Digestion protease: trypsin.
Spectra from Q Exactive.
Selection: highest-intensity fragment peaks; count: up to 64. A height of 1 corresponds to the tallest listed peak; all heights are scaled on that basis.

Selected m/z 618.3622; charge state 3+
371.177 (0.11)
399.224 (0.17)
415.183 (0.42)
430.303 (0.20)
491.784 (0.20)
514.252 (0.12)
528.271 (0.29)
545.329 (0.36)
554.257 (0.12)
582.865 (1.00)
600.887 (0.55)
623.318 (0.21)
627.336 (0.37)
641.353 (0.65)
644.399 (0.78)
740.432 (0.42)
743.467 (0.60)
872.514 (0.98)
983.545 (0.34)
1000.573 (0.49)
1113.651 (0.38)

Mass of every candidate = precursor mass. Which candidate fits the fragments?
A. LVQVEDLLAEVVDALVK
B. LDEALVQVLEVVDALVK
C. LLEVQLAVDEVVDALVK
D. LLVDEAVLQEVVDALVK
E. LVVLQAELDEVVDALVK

D
Tally of matched b and y ions: 5 for A, 6 for B, 5 for C, 9 for D and 5 for E.

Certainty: 0.99
Fragment matches:
y4: 430.30
y5: 545.33
y6: 644.40
y7: 743.47
y8: 872.51
y9: 1000.57
y10: 1113.65
b6: 641.35
b7: 740.43
y9-NH3: 983.55
y9-H2O(2+): 491.78
VDAL internal: 399.22
VDEA internal: 415.18